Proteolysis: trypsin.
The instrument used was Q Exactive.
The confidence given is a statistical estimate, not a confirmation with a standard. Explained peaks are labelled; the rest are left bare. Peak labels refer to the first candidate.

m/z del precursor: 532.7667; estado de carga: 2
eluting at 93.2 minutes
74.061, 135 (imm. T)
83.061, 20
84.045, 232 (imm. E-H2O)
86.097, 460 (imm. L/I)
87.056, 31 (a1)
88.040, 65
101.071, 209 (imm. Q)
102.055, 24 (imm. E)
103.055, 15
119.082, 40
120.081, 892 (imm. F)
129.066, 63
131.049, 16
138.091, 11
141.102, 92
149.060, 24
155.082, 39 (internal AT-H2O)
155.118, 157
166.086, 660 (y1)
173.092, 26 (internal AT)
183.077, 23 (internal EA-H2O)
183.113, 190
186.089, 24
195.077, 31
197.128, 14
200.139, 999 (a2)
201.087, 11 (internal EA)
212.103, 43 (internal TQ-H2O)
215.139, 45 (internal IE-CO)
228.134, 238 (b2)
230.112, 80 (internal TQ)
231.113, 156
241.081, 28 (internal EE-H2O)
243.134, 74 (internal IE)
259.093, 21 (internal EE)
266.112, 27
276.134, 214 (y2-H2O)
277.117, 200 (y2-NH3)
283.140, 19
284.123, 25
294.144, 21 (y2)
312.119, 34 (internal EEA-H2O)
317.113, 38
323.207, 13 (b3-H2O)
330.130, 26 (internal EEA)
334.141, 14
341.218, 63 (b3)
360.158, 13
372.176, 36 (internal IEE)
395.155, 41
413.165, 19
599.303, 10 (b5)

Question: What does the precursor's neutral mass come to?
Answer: The expression (m/z − 1.00728) × 2 evaluates to 1063.519 Da.

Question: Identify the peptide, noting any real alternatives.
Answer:
* NIIEEATQF - confident

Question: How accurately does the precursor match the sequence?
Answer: That is an error of +0.2 ppm, since the calculated m/z is 532.7666.

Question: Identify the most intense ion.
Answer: The peak at m/z 200.139 is a2: the first 2 residues (NI), charge 1+, minus CO.